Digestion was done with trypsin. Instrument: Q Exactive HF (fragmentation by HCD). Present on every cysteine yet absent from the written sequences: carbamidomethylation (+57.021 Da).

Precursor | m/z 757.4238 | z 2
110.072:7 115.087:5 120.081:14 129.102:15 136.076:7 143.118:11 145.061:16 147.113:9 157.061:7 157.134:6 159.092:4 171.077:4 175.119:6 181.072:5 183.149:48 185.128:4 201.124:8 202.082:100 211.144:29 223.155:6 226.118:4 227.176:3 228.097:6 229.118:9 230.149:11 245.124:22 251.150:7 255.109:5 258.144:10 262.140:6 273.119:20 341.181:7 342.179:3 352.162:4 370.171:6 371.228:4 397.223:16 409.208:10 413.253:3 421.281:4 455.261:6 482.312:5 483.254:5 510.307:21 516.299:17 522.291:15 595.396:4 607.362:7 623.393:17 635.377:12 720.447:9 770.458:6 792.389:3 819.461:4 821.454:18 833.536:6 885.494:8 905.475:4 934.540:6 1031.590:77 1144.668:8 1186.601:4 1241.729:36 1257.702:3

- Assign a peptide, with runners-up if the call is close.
    SGGAPLPLWLLFDK (99%)

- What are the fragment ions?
  120.08 [Imm-F], 129.10 [y1-H2O], 145.06 [b2], 147.11 [y1], 159.09 [Imm-W], 183.15 [internal PL-CO], 202.08 [b3], 211.14 [internal PL], 226.12 [internal GAP], 227.18 [internal LL], 245.12 [a4], 255.11 [b4-H2O], 262.14 [y2], 273.12 [b4], 342.18 [a5], 352.16 [b5-H2O], 370.17 [b5], 397.22 [internal PLW], 409.21 [y3], 413.25 [internal LWL], 421.28 [internal PLPL], 455.26 [a6], 483.25 [b6], 510.31 [internal LPLW], 516.30 [y8++], 522.29 [y4], 607.36 [internal PLPLW], 623.39 [internal PLWLL], 635.38 [y5], 720.45 [internal PLPLWL], 770.46 [internal PLWLLF], 821.45 [y6], 934.54 [y7], 1031.59 [y8], 1144.67 [y9], 1241.73 [y10]

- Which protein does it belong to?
  Alpha-dystroglycan N-terminal domain-containing protein (GEV33_000271, A0A8J6HPI6), residues 17 to 30 (shared; other genes: 1).

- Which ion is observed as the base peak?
  m/z 202.082 is assigned as b3, that is, the first 3 residues (SGG), charge 1+.